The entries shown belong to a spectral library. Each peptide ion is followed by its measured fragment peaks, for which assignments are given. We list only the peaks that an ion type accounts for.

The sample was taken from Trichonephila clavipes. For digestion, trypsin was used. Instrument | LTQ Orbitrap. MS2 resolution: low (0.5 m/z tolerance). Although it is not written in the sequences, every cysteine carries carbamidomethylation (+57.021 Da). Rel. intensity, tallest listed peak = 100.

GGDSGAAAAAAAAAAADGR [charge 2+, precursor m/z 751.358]
(289.1, 36) a4
(418.3, 38) y4
(489.3, 62) y5
(560.3, 73) y6
(569.3, 34) b8-H2O
(587.3, 21) b8
(631.3, 89) y7
(640.3, 48) b9-H2O
(658.2, 28) b9
(702.4, 83) y8
(711.4, 34) b10-H2O
(722.9, 24) y18²⁺
(729.4, 45) b10
(773.4, 100) y9
(782.4, 32) b11-H2O
(800.3, 51) b11
(844.4, 96) y10
(853.3, 28) b12-H2O
(871.3, 55) b12
(915.5, 70) y11
(942.5, 50) b13
(986.4, 23) y12
(1013.5, 37) b14
(1084.5, 33) b15
How sure: very likely

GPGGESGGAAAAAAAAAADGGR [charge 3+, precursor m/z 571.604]
(232.2, 2) y2
(289.1, 11) y3
(404.2, 36) y4
(405.2, 1) y4 isotope
(475.3, 38) y5
(477.6, 9) b13²⁺ or y12-H2O²⁺
(513.2, 32) b14²⁺
(546.3, 29) y6
(548.7, 52) b15²⁺
(584.4, 47) b16²⁺
(610.7, 4) b17-H2O²⁺
(617.3, 19) y7
(619.8, 100) b17²⁺
(655.2, 79) b18²⁺
(688.3, 7) y8
(712.8, 16) b19²⁺
(741.3, 10) b10
(759.5, 3) y9
(812.4, 2) b11
(883.3, 4) b12
(954.3, 4) b13
How sure: near certain